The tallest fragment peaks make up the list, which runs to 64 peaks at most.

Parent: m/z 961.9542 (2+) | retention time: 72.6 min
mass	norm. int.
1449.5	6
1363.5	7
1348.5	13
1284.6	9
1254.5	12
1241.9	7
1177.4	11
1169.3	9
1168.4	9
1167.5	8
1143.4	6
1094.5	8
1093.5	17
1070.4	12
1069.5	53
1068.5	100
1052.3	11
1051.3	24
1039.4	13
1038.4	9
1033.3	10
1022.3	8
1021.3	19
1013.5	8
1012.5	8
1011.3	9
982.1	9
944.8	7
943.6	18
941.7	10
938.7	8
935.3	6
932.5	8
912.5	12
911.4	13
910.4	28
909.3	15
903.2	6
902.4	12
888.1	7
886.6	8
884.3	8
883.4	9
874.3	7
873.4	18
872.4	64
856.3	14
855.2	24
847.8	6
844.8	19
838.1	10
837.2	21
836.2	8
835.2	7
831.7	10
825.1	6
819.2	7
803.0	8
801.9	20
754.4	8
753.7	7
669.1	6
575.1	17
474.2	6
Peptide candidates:
  FSCDTDGEPVPTVTWLR (confidence 0.90)
Precursor neutral mass: 1921.894 Da; Order not fixed by the main ion series: F1-S2, C3-D6, G7-E8, P9-V10, P11-V13, W15-R17
Annotation: 474.2 is y3, 575.1 is y4, 872.4 is y7, 1068.5 is y9, 1254.5 is y11, 844.8 is y15++, 669.1 is b6, 855.2 is b8, 1051.3 is b10, 1348.5 is b13, 1449.5 is b14, 837.2 is b8-H2O, 1033.3 is b10-H2O, 838.1 is b8-H2O M+1, 856.3 is b8 M+1, 873.4 is y7 M+1, 1052.3 is b10 M+1, 1069.5 is y9 M+1

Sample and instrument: Peptides were generated by digestion with trypsin. The method of fragmentation was CID. Fragment m/z values are accurate only to about 0.5.